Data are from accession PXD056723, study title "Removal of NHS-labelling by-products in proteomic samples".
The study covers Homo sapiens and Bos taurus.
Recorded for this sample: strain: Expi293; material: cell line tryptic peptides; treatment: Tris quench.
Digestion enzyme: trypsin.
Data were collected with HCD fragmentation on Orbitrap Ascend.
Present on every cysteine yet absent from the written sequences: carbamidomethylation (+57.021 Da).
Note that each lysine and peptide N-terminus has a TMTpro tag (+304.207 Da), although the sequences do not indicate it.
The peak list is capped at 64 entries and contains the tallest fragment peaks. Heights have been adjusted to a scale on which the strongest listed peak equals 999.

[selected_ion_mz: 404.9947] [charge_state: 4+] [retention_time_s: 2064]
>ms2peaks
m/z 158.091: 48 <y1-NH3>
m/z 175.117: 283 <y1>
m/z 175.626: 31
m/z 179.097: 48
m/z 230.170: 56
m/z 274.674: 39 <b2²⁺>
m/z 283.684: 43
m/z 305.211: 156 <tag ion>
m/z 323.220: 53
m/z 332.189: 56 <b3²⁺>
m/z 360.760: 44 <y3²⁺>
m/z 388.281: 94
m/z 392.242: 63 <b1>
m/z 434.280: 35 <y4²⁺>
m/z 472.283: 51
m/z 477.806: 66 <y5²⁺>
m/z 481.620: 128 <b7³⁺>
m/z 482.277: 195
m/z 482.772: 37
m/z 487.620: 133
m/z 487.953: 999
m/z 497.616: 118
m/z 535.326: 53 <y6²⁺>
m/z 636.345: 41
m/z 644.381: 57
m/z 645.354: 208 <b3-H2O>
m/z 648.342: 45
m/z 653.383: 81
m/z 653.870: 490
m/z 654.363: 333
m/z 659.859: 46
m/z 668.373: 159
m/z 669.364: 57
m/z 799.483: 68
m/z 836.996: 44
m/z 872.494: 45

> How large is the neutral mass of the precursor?
(m/z − 1.00728) × 4 = 1615.950 Da.

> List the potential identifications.
SRDSFLKR - 99%

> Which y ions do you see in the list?
y1, y3, y4, y5 and y6.

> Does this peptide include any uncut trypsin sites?
Yes, 2; the enzyme did not cut after R2 and K7.

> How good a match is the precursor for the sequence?
Expected m/z 404.9987; deviation -9.8 ppm.

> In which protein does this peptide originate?
Large ribosomal subunit protein eL21 (RPL21, P46778, Homo sapiens), residues 101 to 108 (other genes whose proteins hold it: 6).